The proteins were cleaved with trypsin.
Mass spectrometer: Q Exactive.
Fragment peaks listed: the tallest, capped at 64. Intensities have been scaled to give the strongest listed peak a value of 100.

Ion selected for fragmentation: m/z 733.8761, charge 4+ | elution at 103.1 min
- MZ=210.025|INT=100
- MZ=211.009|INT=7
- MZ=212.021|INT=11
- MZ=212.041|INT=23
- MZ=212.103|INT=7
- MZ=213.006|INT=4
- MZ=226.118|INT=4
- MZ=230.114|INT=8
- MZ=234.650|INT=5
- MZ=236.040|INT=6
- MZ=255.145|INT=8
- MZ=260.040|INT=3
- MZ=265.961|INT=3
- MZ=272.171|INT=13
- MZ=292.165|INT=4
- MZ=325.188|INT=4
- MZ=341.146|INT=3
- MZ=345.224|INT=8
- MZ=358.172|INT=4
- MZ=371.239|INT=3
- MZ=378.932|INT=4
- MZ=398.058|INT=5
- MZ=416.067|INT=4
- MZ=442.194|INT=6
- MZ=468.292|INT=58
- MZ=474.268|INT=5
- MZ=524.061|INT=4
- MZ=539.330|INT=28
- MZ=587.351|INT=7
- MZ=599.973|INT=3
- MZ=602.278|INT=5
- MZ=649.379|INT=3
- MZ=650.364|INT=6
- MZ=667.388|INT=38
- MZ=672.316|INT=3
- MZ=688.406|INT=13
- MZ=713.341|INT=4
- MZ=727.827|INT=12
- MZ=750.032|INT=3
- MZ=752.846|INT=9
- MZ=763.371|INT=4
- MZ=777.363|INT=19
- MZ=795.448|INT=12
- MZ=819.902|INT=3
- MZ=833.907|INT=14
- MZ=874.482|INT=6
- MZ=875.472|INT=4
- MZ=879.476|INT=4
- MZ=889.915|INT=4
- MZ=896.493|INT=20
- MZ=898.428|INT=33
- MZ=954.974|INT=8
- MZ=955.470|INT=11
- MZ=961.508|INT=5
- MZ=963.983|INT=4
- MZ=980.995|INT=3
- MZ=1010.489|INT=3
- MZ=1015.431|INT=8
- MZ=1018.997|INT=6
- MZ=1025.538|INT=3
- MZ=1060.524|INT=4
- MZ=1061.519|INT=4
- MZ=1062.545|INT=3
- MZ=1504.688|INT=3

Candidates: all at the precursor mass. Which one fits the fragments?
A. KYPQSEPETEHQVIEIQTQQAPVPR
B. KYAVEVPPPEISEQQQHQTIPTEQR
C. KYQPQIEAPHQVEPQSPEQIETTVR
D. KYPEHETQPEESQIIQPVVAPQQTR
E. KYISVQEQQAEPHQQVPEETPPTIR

Answer: A

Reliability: 0.99
Peak assignments:
int(QT-H2O) 212.103
int(PQ) 226.118
int(QT) 230.114
y4^2 234.650
y2-NH3 255.145
y2 272.171
b2 292.165
b6-H2O^2 358.172
y3 371.239
int(PQSE) 442.194
y4 468.292
y5 539.330
y6-NH3 650.364
y6 667.388
b12^2 727.827
b13^2 777.363
y7 795.448
b14^2 833.907
y8-NH3 879.476
b15-NH3^2 889.915
y8 896.493
b15^2 898.428
b16^2 954.974
b16^2+i 955.470
b17-NH3^2 1010.489
b17^2 1018.997
b18-H2O^2 1060.524